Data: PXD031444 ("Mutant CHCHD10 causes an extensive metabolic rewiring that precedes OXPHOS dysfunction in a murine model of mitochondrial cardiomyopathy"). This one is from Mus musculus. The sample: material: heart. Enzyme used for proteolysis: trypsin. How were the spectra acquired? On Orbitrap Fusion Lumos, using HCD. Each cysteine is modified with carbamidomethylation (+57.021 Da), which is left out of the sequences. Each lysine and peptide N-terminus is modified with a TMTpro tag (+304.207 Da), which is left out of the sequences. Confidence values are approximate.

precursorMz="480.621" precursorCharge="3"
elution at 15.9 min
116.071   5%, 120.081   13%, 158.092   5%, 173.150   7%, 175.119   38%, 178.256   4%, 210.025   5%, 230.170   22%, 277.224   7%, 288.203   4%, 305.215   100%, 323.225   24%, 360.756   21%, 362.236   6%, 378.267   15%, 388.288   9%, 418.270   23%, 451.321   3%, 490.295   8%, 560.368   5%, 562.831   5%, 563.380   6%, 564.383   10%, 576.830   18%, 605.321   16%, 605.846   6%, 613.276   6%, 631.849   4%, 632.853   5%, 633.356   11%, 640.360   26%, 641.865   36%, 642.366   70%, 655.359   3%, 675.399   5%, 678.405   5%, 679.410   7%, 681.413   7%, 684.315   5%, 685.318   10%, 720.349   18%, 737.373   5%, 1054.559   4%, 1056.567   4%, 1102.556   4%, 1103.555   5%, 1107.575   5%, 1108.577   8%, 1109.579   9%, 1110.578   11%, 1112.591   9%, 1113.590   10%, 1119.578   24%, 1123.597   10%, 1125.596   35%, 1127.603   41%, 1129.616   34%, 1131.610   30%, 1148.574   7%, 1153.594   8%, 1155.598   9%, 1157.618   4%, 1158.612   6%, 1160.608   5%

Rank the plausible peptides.
GQDDKIR [0.99]

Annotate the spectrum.
| m/z | ion |
|---|---|
| 158.092 | y1-NH3 |
| 175.119 | y1 |
| 288.203 | y2 |
| 305.215 | intact tag |
| 360.756 | y3++ |
| 362.236 | b1 |
| 418.270 | y4++ |
| 490.295 | b2 |
| 576.830 | b5++ |
| 605.321 | b3 |
| 720.349 | b4 |

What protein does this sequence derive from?
EH domain-containing protein 4 (Ehd4, Q9EQP2), residues 212 to 218.

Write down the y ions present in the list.
y1, y2, y3 and y4.

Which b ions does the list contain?
b1, b2, b3, b4 and b5.